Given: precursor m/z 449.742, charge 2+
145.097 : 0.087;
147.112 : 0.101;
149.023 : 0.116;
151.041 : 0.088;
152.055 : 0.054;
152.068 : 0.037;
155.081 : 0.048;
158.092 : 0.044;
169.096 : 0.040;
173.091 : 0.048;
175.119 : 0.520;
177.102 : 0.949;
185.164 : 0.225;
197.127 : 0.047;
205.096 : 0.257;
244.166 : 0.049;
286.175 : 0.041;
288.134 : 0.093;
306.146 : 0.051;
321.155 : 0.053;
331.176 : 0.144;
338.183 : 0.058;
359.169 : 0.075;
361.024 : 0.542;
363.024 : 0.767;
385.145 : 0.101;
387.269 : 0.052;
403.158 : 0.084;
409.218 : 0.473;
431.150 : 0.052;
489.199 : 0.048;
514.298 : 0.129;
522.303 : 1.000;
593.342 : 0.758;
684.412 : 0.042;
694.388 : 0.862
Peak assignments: y1 +R (175.119), y2 +Y (338.183), y3 +A (409.218), y4 +L (522.303), y5 +A (593.342), y6 +T (694.388), b2 +GF (205.096), b3 +T (306.146), y1-NH3 (158.092), y2-NH3 (321.155), b3-H2O (288.134), b4-H2O (359.169), a2 (177.102), int. TA-CO (145.097), int. TA-H2O (155.081), int. TA (173.091), int. TAL (286.175)
Peptide: GFTALAYR - 99%
Theoretical neutral mass: 897.4709 Da
Matched intensity: 67%
Bonds covered: 6 of 7
Source protein: ATP-dependent RNA helicase (mel-46, G5ED26)
Species: Caenorhabditis elegans
Precursor neutral mass: 897.469 Da

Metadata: The sample originates from Caenorhabditis elegans. The sample: material: whole worm lysate, RNA bait pulldown; time: gravid adult; medium: NGM plates with E. coli HB101. The enzyme used for digestion was trypsin. Recorded on Q Exactive. Charge deconvolution was applied to those fragments whose charge was readable.